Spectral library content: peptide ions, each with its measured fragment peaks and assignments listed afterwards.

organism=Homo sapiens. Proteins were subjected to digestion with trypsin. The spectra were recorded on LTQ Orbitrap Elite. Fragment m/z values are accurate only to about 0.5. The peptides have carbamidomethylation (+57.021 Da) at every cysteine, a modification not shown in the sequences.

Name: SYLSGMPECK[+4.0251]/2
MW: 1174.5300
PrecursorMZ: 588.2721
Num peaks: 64
185.08 60
223.05 150 a2
241.99 34
251.05 118 b2
253.10 39
298.18 57
311.17 26 y2
319.18 25
343.27 24
364.21 82 b3
371.26 25
375.31 27
438.54 126
439.18 261
446.30 97
465.11 143
474.33 130
488.99 148
495.53 342
514.63 112
523.79 108
537.32 381 y4
565.99 106
569.35 123
570.30 321
575.89 268
578.91 999 prec-H2O^2
621.33 95 b6-H2O
636.38 29
639.30 171 b6
668.39 73 y5
695.47 73
700.44 97
710.93 118
725.37 168 y6
728.47 175
729.52 109
748.62 72
751.02 72
759.71 241
760.70 164
811.39 44
812.40 315 y7
813.31 35 y7 iso1
815.32 37
823.98 28
831.47 65
875.53 54
876.56 495
877.59 252
878.58 54
923.58 40
924.52 43
925.49 219 y8
928.56 55
929.63 27
930.53 38
989.65 43
990.67 29
1025.49 24 b9
1027.65 70
1028.70 41
1045.68 76
1046.65 64
Match probability: 99%

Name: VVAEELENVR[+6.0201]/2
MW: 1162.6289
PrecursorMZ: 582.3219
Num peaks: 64
171.05 91
181.04 66
199.05 206 b2
200.94 45
226.00 37
228.05 45
252.12 46 b3-H2O
270.08 86 b3
280.11 76 y2
294.19 42
315.22 36
343.19 54
392.16 104
394.21 229 y3
395.24 45 y3 iso1
398.21 57
399.21 122 b4
424.27 53
463.22 114
469.03 174
474.20 171
483.39 391 y8^2
491.15 172
523.32 373 y4
524.40 139 y4 iso1
528.28 131 b5
564.36 119
565.25 204
573.12 126
573.72 566 prec-H2O^2
574.52 160
626.47 45
636.38 270 y5
637.37 132 y5 iso1
641.37 191 b6
642.32 71 b6 iso1
653.37 154
675.33 487
685.35 98
691.37 319
692.37 89
697.53 51
721.08 212
765.46 322 y6
766.45 174 y6 iso1
767.49 63
770.39 131 b7
771.37 72 b7 iso1
794.40 141
822.46 192
823.47 319
824.49 109
884.50 44 b8
889.38 120
894.47 246 y7
895.46 111 y7 iso1
912.56 39
913.51 76
921.37 46
965.52 999 y8
966.52 529 y8 iso1
967.48 168
983.50 108 b9
984.48 67 b9 iso1
Match probability: 99%

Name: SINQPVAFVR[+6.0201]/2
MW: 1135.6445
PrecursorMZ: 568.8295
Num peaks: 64
173.21 64 a2
175.24 20
181.22 31 y1
201.08 52 b2
209.16 17
226.02 51
243.07 247
244.19 15
268.10 43
279.06 16
280.20 56 y2
296.24 46
311.25 20
312.25 24
315.18 70 b3
332.20 32
350.23 34
367.26 19
425.27 44 b4-H2O
426.23 44
427.28 105 y3
443.22 235 b4
451.44 134
460.48 92
468.78 646 y8^2
469.49 128
498.47 76 y4
537.73 63
545.76 54
546.52 241
550.42 66
551.38 89
552.30 45
559.50 136
560.30 118
597.49 35 y5
639.23 51
640.46 17
675.49 22
692.33 24 b7-H2O
693.51 72 b7-NH3
694.48 999 y6
695.50 263 y6 iso1
710.49 84 b7
711.56 34 b7 iso1
758.31 16
822.56 131 y7
823.49 45 y7 iso1
824.37 38
825.35 23
843.36 15
857.51 24 b8
873.52 15
919.56 42 y8-NH3
920.54 36
921.53 15
935.95 18
936.63 230 y8
937.61 65 y8 iso1
938.54 32
956.53 36 b9
984.60 17
987.55 19
1060.86 15
Match probability: 99%

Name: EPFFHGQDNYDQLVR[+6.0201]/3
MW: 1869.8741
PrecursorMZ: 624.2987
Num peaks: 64
180.99 52 y1
220.94 59
227.07 39 b2
249.20 39
261.28 41
278.09 41
280.12 159 y2
303.97 111
314.12 54
328.08 49
356.35 42
360.63 67
389.22 113
393.30 119 y3
400.20 57 y6^2
413.18 46 b7-H2O^2
417.15 149
442.31 58
474.24 58
494.23 62
503.22 87 b4-H2O
504.34 103 y4-NH3
505.55 114
510.73 105
521.37 239 y4 or b4
527.63 153
532.22 146
601.17 152
605.40 327
606.72 771
609.30 581 b10-H2O^2
611.95 280
612.73 999
615.05 623
636.38 508 y5
658.66 152
667.07 110 b11-H2O^2 or y11-H2O^2
692.42 119
704.43 111
716.37 347
720.36 130
721.47 90
730.76 109
787.62 287 b13-H2O^2
799.49 179 y6
810.56 249
811.32 355
820.40 158
825.49 145 b7-H2O
828.21 136
831.50 696
893.58 72
918.61 35
933.57 35
940.44 66 b8-H2O
944.58 78
949.53 45
966.42 46
967.44 44
1020.56 128
1021.51 85
1022.53 39
1054.51 167 b9-H2O
1055.52 51 b9-H2O iso1
Match probability: 99%

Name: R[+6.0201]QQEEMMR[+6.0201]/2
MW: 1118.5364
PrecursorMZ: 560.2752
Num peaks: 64
181.20 30 y1
230.18 26
235.17 19
239.99 36
246.09 28
248.01 32
268.05 29
278.12 45
285.10 31
295.16 29 y2-NH3
313.09 22
351.04 22
361.20 34
369.24 24
395.21 29
428.14 29
429.17 31
443.29 91 y3
445.36 37
466.19 60
502.27 337
525.03 253
528.54 257
542.13 548
545.50 452
548.41 220 b4
550.80 959
551.71 999 prec-H2O^2
606.63 28
649.36 29 a5
651.61 32
654.68 38
655.58 59
658.41 38
660.23 30 b5-NH3
675.34 32
677.32 115 b5
707.27 46
711.49 30
731.83 24
737.78 24
763.40 24
766.95 27
774.78 24
790.39 22 b6-H2O
791.48 38
808.42 99 b6
829.31 32 y6
835.36 25
840.40 35
841.54 56
854.37 32
860.37 22
870.29 39
890.33 20
911.49 22
939.32 95 b7
940.37 55
957.41 61 y7
958.58 19 y7 iso1
967.52 32
985.41 18
986.45 23
1059.41 29
Match probability: 99%

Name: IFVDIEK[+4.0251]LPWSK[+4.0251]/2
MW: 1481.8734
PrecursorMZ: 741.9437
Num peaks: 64
233.10 78 a2
261.16 97 b2
362.25 69
389.22 57
447.25 52 a4
475.33 105 b4
480.40 85
503.31 64 y4-H2O
520.34 78
521.38 486 y4
522.38 127 y4 iso1
545.47 69
562.66 152 y9^2
573.45 299
574.44 90
579.50 105
607.35 136
612.19 543 y10^2
627.63 127
629.00 230
634.47 170 y5
635.64 576
641.40 139
684.36 666
685.63 458 y11^2
710.50 324
723.50 380
724.37 490
725.44 186
731.82 284
732.71 999 prec-H2O^2
766.64 175 y6
805.63 80
807.73 64
808.61 78
823.55 227
824.67 140
825.84 62
849.65 108 b7
877.59 94 y7-H2O
895.64 325 y7
896.84 144
908.57 179
909.55 145
936.64 145
944.68 109 b8-H2O
962.73 416 b8
963.74 145 b8 iso1
965.80 68
980.58 68
1008.70 184 y8
1009.77 61 y8 iso1
1065.68 129
1066.75 89
1122.69 64
1123.75 238 y9
1124.81 94 y9 iso1
1212.72 49
1213.77 51
1221.86 52
1222.82 202 y10
1223.85 91 y10 iso1
1245.84 54 b10
1306.83 51
Match probability: 99%